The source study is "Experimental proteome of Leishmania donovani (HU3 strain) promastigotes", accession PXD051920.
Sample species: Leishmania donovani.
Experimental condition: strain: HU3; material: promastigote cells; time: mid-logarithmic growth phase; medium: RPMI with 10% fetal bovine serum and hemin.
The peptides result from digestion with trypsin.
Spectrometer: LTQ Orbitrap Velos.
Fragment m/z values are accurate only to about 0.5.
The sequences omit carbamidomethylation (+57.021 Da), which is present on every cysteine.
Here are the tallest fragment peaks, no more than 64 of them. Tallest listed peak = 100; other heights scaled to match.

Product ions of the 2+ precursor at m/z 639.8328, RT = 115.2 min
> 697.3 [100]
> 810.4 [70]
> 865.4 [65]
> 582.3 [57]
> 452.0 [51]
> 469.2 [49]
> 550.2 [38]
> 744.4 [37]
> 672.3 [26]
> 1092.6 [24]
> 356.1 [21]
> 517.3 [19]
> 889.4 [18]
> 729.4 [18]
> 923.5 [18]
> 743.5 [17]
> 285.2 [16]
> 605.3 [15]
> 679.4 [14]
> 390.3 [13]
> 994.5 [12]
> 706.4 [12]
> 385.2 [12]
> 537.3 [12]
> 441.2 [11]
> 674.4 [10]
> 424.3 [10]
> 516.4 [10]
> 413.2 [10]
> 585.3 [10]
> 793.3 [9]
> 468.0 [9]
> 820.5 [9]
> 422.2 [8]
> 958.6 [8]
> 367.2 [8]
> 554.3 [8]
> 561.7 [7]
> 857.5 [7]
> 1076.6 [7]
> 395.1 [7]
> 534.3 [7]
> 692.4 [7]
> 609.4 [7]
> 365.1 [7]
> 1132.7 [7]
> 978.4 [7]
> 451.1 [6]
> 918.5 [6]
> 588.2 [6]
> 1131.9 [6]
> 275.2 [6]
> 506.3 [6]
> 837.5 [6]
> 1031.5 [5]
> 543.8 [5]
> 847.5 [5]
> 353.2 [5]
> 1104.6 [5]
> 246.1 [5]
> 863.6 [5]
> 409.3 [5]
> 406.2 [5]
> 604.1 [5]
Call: GVQAILFCDQK
Confidence in the match: high
PTMs: only the fixed ones
Molecular formula: C56H91N15O17S
Precursor error: +5.7 ppm
Matched intensity: 47%
Bonds covered: 7 of 10
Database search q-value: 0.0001
Protein: ATP-dependent RNA helicase (CGC20_32725, A0A3S5H7H8)
Residues: 341-351
Neutral mass: 1277.651 Da
Order not shown by the fragments: G1-Q3, Q10-K11
Assigned peaks: 275.2 (y2); 285.2 (b3); 356.1 (b4); 390.3 (y3); 441.2 (a5); 451.1 (b5-H2O); 469.2 (b5); 550.2 (y4); 554.3 (a6); 582.3 (b6); 679.4 (y5-H2O); 697.3 (y5); 729.4 (b7); 793.3 (y6-NH3); 810.4 (y6); 889.4 (b8); 923.5 (y7); 994.5 (y8)